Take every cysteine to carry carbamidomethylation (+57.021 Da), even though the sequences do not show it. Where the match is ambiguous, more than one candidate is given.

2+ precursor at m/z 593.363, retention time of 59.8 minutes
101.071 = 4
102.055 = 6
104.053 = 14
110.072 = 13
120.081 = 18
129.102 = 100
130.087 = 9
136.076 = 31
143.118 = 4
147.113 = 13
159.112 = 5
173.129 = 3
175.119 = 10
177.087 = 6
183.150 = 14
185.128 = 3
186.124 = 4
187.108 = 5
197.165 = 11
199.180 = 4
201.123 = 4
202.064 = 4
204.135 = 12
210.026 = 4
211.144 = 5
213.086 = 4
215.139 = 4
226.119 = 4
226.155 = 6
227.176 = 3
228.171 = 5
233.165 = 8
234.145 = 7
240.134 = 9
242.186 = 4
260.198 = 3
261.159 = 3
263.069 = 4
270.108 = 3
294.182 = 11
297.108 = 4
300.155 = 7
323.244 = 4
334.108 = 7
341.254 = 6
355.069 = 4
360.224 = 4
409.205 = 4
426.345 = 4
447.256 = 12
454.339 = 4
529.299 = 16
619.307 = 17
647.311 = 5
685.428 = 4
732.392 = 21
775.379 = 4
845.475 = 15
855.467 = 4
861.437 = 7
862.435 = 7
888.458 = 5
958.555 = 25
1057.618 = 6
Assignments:
  129.10 y1-H2O
  958.56 y10
  732.39 y8
  619.31 y7
  845.48 y9
  147.11 y1
  447.26 y5
  204.14 y2
  130.09 y1-NH3
  1057.62 y11
  341.25 b3
  187.11 y2-NH3
  211.14 b2-NH3
  228.17 b2
  186.12 y2-H2O
  323.24 b3-H2O
  426.35 a4
  454.34 b4
  360.22 y4
Candidate sequences: {"KVIILGDSGVGK": 0.99}
Mods: none
Formula: C53H96N14O16
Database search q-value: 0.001
Source protein: Ras-related protein Rab-7a (DPMN_118695, A0A9D4GKL0)
Measured neutral mass: 1184.711 Da
Cleavage: one end was not made by the enzyme

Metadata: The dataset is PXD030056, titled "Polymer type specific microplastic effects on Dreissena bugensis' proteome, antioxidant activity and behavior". Organism: Dreissena rostriformis bugensis. Sample details: material: digestive gland. Proteolytic enzyme: trypsin. Instrument: Q Exactive HF-X.